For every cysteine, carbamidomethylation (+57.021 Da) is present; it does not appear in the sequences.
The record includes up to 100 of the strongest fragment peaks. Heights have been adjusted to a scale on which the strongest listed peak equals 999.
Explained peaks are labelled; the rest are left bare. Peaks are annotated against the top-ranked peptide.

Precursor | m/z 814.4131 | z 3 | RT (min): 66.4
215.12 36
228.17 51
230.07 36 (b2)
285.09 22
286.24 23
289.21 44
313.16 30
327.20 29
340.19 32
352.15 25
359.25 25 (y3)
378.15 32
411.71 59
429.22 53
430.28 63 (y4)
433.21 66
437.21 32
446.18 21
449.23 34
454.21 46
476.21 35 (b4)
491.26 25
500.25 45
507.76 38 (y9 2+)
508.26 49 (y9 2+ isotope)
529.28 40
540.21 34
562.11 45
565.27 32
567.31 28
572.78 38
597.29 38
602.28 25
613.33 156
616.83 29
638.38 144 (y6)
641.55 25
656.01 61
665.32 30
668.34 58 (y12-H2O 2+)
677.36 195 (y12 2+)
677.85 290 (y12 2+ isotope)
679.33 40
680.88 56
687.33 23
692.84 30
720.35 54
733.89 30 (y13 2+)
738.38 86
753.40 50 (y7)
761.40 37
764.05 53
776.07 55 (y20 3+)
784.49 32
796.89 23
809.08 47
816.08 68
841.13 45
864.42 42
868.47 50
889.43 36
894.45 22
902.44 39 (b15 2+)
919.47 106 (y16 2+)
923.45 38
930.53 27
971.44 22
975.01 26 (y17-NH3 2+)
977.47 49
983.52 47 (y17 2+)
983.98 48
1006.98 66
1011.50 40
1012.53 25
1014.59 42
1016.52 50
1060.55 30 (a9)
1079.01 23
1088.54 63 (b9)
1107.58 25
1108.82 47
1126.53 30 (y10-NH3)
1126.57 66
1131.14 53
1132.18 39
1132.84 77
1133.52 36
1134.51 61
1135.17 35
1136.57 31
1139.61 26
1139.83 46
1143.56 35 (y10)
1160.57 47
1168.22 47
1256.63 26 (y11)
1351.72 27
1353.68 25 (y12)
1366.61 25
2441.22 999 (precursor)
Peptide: DNFVKNEQLPIEFNDAHAALR
Reliability: secure, 99%
Mods: none
Mass error: +1.6 ppm
Intensity explained: 44%
Bond coverage: 13 of 20
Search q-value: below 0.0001

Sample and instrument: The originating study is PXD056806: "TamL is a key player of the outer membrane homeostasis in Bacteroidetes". The biological source of the sample is Flavobacterium johnsoniae. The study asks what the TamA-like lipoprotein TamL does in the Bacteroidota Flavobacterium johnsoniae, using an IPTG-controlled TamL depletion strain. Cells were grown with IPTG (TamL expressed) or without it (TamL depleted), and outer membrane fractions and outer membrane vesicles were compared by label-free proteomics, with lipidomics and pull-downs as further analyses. Recorded for this sample: medium: CYE medium. The digest was prepared with trypsin. For these measurements the instrument was timsTOF Pro.